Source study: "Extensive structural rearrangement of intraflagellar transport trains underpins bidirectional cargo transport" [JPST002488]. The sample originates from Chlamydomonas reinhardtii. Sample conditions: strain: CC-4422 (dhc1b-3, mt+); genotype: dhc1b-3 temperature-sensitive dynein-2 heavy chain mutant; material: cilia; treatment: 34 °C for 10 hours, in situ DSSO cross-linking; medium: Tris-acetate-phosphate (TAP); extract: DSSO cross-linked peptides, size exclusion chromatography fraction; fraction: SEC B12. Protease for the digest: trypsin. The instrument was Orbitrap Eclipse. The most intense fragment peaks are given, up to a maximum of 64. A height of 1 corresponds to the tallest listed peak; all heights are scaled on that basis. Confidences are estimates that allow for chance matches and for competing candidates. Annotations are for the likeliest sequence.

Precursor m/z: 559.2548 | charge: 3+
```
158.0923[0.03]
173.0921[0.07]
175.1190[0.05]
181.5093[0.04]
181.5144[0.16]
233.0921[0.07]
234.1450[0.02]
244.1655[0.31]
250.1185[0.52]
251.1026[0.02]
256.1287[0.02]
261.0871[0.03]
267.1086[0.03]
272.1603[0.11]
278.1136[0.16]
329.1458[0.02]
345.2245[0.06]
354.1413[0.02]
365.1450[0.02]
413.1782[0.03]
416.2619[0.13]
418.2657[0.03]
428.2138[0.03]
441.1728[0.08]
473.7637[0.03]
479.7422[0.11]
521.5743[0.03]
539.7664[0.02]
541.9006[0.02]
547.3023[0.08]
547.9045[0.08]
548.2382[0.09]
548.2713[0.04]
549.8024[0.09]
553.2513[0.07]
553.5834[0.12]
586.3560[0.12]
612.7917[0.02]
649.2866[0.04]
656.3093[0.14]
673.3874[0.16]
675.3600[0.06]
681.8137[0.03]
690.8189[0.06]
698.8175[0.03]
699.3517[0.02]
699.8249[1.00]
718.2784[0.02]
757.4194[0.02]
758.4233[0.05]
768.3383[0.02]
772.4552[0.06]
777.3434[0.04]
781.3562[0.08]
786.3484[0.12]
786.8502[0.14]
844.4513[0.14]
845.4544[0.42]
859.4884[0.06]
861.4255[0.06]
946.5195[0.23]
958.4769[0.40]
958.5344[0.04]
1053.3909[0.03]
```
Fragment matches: 175.1190 (y1 +R); 345.2245 (y3 +AV); 416.2619 (y4 +A); 547.3023 (y5 +M); 675.3600 (y7 +GA); 861.4255 (y9 +GE); 958.4769 (y10 +P); 479.7422 (y10++); 548.2713 (y11++ +H); 612.7917 (y12++ +E); 656.3093 (y13++ +S); 699.8249 (y14++ +S); 781.3562 (y15++ +Y); 278.1136 (b2 +NY); 365.1450 (b3 +S); 718.2784 (b6 +SEH); 158.0923 (y1-NH3); 690.8189 (y14-H2O++); 261.0871 (b2-NH3); 250.1185 (a2); 553.2513 (prec-H2O+++); 553.5834 (prec-NH3+++); 233.0921 (int(YS-H2O)); 251.1026 (int(YS)); 267.1086 (int(EH)); 354.1413 (int(SEH)); 441.1728 (int(SSEH))
Ranked matches: {"NYSSEHPGEGAMAAVR": "near certain, 99%"}
Modified residues: none; Monoisotopic mass: 1674.7420 Da; Precursor error: +0.3 ppm; Matched intensity: 54%; Backbone bonds with an ion: 12 of 15; Protein's organism: Chlamydomonas reinhardtii; Neutral mass: 1674.743 Da